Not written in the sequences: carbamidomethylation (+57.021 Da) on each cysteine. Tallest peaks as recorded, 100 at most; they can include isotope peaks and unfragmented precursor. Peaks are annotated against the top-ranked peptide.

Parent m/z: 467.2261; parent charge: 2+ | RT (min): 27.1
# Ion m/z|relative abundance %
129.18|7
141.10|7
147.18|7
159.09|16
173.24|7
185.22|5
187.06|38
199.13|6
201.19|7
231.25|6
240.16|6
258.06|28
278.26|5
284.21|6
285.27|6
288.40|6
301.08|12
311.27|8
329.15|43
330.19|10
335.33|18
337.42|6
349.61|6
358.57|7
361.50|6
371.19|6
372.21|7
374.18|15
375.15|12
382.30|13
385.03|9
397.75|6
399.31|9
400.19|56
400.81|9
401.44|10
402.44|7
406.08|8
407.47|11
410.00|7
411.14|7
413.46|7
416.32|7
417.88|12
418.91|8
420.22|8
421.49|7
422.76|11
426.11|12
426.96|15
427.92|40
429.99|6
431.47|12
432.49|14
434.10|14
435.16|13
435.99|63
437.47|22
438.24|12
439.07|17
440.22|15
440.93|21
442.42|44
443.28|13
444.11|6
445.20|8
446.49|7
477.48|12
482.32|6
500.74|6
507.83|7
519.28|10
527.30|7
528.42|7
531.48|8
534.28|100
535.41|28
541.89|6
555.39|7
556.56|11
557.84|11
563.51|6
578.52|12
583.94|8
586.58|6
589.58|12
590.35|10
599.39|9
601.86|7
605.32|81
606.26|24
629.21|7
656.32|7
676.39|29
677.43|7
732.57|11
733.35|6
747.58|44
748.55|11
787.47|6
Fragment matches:
147.18: y1 +K
278.26: y2 +M
335.33: y3 +G
534.28: y6 +GAA
605.32: y7 +A
676.39: y8 +A
747.58: y9 +A
374.18: y9^2
187.06: b2 +GE
258.06: b3 +A
329.15: b4 +A
400.19: b5 +A
599.39: b8 +GAA
656.32: b9 +G
787.47: b10 +M
240.16: b3-H2O
159.09: a2
301.08: a4
372.21: a5
535.41: y6 13C
606.26: y7 13C
677.43: y8 13C
748.55: y9 13C
Proposed peptides:
#1 GEAAAGAAGMK, near certain, 99%
PTMs: none; Chemical formula: C37H64N12O14S; Calculated monoisotopic mass: 932.4386 Da; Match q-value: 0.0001; From protein: Kinesin light chain 3 (KLC3, Q6P597); Position in protein: 452-462; Measured neutral mass: 932.438 Da

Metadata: The sample comes from Homo sapiens. Experimental condition: strain: 38HK (HPV38 E6/E7-transformed keratinocytes); material: nuclear protein extract; extract: tandem affinity purification (IgG then calmodulin). Proteolytic enzyme: trypsin. Run on LTQ Orbitrap Elite, fragmented with CID. Low-resolution MS/MS; allow 0.5 m/z on fragment masses.